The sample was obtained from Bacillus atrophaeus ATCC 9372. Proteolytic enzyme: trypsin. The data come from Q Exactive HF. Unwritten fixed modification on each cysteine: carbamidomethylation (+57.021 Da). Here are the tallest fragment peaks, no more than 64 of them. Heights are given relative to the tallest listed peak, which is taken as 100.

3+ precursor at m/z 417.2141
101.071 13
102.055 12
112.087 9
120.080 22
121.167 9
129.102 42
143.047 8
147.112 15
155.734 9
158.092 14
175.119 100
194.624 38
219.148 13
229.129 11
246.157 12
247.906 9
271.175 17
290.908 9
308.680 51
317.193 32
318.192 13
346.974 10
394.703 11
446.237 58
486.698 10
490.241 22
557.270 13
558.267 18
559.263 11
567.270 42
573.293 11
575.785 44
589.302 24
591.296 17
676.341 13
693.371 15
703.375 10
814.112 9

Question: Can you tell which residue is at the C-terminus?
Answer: Arginine, R.

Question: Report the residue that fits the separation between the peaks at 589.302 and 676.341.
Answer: A difference of 87.039 is observed; it matches serine (S), residue mass 87.032.

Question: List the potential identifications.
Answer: VFRADSQEAAR (almost certain, 99%)

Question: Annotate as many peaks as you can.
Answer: {"101.071": "immonium Q", "102.055": "immonium E", "112.087": "immonium R-NH3", "120.080": "immonium F", "158.092": "y1-NH3", "175.119": "y1", "219.148": "a2", "229.129": "y2-NH3", "246.157": "y2", "317.193": "y3", "446.237": "y4", "490.241": "int. FRAD", "557.270": "y5-NH3", "567.270": "y10-NH3++", "575.785": "y10++", "589.302": "b5", "676.341": "b6"}